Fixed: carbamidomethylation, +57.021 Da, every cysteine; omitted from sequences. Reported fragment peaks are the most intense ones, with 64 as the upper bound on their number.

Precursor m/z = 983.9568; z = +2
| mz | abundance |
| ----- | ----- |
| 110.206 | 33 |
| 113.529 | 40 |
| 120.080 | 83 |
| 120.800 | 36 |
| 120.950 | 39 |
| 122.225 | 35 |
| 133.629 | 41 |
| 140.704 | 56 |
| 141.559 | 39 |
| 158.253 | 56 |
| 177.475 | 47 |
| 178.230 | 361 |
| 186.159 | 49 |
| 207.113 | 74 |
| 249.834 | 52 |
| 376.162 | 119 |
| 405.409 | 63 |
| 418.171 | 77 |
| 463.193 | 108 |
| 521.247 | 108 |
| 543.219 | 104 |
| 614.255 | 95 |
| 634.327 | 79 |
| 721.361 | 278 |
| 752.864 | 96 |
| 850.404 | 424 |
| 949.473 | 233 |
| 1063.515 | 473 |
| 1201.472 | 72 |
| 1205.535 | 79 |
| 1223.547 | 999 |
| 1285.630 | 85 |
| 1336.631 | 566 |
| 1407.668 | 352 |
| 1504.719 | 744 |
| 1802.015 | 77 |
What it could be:
1. FSNNPALCNVESIQW[Dioxidation]R - 80%
Precursor neutral mass: 1965.899 Da
Ion assignments: Imm-F = 120.080; a2 = 207.113; y2-NH3 = 376.162; b4 = 463.193; y3 = 521.247; b5-NH3 = 543.219; b6-NH3 = 614.255; y4 = 634.327; y5 = 721.361; y12 2+ = 752.864; y6 = 850.404; y7 = 949.473; y8 = 1063.515; y9-H2O = 1205.535; y9 = 1223.547; y10 = 1336.631; y11 = 1407.668; y12 = 1504.719

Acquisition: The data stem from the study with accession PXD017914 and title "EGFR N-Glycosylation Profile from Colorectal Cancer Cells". Source species: Homo sapiens. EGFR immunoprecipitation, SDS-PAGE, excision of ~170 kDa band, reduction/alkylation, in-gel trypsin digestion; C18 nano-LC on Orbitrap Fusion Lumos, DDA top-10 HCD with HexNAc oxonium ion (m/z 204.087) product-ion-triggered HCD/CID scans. For digestion, trypsin was used. Fragmentation used: HCD.